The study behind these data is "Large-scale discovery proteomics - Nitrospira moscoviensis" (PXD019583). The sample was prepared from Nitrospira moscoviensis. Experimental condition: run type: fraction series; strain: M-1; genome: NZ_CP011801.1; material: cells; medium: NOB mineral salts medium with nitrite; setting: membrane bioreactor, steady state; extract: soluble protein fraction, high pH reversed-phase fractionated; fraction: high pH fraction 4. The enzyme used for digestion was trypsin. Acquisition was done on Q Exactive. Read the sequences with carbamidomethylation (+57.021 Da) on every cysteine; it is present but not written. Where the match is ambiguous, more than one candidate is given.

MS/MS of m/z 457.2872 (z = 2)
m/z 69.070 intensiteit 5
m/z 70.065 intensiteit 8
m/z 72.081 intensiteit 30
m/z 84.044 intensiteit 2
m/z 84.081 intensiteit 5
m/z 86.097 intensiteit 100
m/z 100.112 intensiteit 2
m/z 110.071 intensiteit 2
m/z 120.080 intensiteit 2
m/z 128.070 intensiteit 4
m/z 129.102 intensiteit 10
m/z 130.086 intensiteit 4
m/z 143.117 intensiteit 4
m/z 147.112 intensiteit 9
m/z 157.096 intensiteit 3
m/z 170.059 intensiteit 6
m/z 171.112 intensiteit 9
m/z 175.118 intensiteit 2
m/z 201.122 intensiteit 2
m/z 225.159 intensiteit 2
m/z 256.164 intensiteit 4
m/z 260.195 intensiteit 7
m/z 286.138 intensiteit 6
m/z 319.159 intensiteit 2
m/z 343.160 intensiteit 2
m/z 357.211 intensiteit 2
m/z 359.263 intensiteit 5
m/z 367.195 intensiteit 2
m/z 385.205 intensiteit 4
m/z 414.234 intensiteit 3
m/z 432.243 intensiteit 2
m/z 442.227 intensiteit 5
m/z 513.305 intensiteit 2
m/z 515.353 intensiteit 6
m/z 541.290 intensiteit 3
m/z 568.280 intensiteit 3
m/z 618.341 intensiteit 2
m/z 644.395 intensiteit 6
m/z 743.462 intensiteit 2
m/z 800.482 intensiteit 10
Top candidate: IGVEGVVIK
Confidence: almost certain, 99%
Formula: C42H76N10O12
Calculated monoisotopic mass: 912.5644 Da
Mass error: -5.0 ppm
Intensity explained: 79%
Backbone bonds with an ion: 7 of 8
From protein: Putative Peptidase S49, signal peptide peptidase SppA (NITMOv2_0360, A0A0K2G741)
Taxon: Nitrospira moscoviensis
Residues whose order the peaks leave open: G5-V6
Explained peaks:
y1	147.112
y2	260.195
y3	359.263
y5	515.353
y6	644.395
y7	743.462
y8	800.482
b2	171.112
y1-H2O	129.102
y1-NH3	130.086
a2	143.117
internal-GV	157.096
internal-GVV	256.164
internal-GVE	286.138
internal-GVEG	343.160
internal-VEGV	385.205
imm. V	72.081
imm. E-H2O	84.044
imm. K-NH3	84.081
imm. L/I	86.097
Another precursor seems to contribute: DARPQIASVLGDK [z=3] - y3 319.159, y4 432.243, b5 568.280, y6 618.341